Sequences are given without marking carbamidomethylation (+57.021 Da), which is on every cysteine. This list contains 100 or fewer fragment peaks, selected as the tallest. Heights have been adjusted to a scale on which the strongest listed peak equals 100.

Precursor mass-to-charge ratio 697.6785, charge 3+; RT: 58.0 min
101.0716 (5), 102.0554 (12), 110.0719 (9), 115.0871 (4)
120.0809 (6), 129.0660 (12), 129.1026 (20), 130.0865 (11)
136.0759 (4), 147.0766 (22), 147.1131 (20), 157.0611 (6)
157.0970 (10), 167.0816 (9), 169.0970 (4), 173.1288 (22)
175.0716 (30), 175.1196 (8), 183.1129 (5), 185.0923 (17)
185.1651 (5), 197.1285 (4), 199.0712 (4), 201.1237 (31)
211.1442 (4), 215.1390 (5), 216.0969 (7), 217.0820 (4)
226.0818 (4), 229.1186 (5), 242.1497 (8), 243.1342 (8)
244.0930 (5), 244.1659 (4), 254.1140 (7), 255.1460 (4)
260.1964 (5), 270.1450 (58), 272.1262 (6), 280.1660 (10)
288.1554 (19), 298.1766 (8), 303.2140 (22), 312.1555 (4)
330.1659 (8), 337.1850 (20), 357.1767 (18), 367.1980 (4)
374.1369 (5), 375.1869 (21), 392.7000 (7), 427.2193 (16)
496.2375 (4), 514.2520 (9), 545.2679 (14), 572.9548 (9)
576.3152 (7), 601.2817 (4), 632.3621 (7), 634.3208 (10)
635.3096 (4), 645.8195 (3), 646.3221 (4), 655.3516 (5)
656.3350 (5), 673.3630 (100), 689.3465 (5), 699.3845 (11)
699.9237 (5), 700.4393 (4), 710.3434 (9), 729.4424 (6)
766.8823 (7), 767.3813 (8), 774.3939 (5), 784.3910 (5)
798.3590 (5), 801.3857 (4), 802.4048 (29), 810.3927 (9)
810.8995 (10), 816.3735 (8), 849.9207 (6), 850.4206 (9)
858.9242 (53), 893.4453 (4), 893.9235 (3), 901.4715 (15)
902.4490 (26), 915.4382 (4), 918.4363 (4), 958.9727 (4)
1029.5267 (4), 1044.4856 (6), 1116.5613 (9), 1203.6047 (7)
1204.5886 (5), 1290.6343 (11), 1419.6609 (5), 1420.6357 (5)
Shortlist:
* SSLSPSLESSSQVEPGTDRK [99%]
Modified residues: none | Theoretical neutral mass: 2090.0128 Da | Precursor mass error: +0.4 ppm | Explained intensity: 80% | Cleavages seen: 16 of 19 | Protein: Enoyl-CoA delta isomerase 2 (ECI2, O75521) | Location: 116-135 | Observed mass: 2090.014 Da | Order taken from the database: G16-D18
Marked peaks: 673.36 -> y6; 270.15 -> b3-H2O; 858.92 -> y16++; 201.12 -> SL internal; 175.07 -> b2; 802.40 -> y7; 902.45 -> y17++; 173.13 -> SL-CO internal; 147.08 -> a2; 303.21 -> y2; 375.19 -> b4; 129.10 -> y1-H2O; 147.11 -> y1; 337.19 -> y6++; 288.16 -> b3; 357.18 -> b4-H2O; 185.09 -> SP internal; 427.22 -> PSLE internal; 901.47 -> y8; 102.06 -> imm E; 130.09 -> y1-NH3; 1290.63 -> y12; 810.90 -> y15++ M+1; 280.17 -> LSP-H2O internal; 157.10 -> SP-CO internal; 167.08 -> SP-H2O internal; 514.25 -> PSLES internal; 710.34 -> y13++; 810.39 -> y15++; 1116.56 -> y10; 850.42 -> y16-NH3++; 298.18 -> LSP internal; 243.13 -> LE internal; 767.38 -> y14++ M+1; 330.17 -> SLE internal; 576.32 -> y5; 766.88 -> y14++; 254.11 -> SPS-H2O internal; 216.10 -> SQ internal; 1203.60 -> y11; 392.70 -> y7-H2O++; 1044.49 -> b11-H2O; 849.92 -> y16-H2O++; 272.13 -> SPS internal; 157.06 -> b2-H2O; 229.12 -> VE internal; 101.07 -> imm Q; 215.14 -> LE-CO internal; 784.39 -> y7-H2O; 656.34 -> y6-NH3; 183.11 -> SL-H2O internal; 1419.66 -> y13; 655.35 -> y6-H2O; 646.32 -> y12++ M+1; 312.16 -> SLE-H2O internal; 199.07 -> ES-H2O internal; 601.28 -> PSLESS internal; 801.39 -> b8; 1029.53 -> y9; 217.08 -> ES internal; 958.97 -> y18++; 893.45 -> y17-H2O++; 893.92 -> y17-NH3++; 645.82 -> y12++

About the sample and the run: Origin (species): Homo sapiens. Sample conditions: method: Q Exactive, LC-MS/MS. Acquired with HCD fragmentation.